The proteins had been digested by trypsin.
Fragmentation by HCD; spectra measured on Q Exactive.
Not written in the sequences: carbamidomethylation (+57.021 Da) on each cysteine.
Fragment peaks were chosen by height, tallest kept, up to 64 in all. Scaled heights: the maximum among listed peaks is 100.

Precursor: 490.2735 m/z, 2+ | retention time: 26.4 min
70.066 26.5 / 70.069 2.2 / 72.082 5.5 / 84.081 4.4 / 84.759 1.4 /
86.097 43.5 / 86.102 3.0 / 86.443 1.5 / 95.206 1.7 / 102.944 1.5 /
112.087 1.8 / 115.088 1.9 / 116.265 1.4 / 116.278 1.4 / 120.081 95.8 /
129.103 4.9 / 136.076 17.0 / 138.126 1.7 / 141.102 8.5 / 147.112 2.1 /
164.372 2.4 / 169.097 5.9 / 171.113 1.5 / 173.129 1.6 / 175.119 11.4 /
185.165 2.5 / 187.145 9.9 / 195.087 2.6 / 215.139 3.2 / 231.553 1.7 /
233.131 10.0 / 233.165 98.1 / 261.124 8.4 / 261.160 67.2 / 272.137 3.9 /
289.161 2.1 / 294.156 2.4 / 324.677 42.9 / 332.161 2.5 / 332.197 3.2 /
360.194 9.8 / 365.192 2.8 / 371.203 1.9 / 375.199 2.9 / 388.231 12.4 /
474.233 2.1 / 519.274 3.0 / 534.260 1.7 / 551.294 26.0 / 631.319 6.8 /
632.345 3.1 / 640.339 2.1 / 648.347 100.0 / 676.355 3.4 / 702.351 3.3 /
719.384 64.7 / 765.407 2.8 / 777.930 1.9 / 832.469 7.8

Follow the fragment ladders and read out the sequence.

The precursor is at m/z 490.2735, its charge is 2+, and its neutral mass is 978.532 Da.

y-ion ladder, read starting at the C-terminus, from H2O plus a proton (19.018):
y1 175.119: +156.101 = R
y2 289.161: +114.042 = N
y3 388.231: +99.070 = V
y4 551.294: +163.063 = Y
y5 648.347: +97.053 = P
y6 719.384: +71.037 = A
y7 832.469: +113.085 = L/I
Gap from the last y ion to MH+: 147.07 = F

b-ion ladder, read starting at the N-terminus, from a single proton (1.007):
b2 261.160: +260.153 = a gap, perhaps F + L/I
b3 332.197: +71.037 = A

The peptide assignment is FLAPYVNR, for which the calculated mass is 978.529 Da. The ladders do not distinguish L from I.

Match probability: 99%
Fragment annotation: 70.066 imm P; 72.082 imm V; 86.097 imm L/I; 112.087 imm R-NH3; 120.081 imm F; 136.076 imm Y; 141.102 internal AP-CO; 169.097 internal AP; 175.119 y1; 233.131 internal PY-CO; 233.165 a2; 261.124 internal PY; 261.160 b2; 272.137 y2-NH3; 289.161 y2; 324.677 y5(2+); 332.161 internal APY; 332.197 b3; 360.194 y6(2+); 371.203 y3-NH3; 388.231 y3; 474.233 internal PYVN; 551.294 y4; 631.319 y5-NH3; 648.347 y5; 702.351 y6-NH3; 719.384 y6; 832.469 y7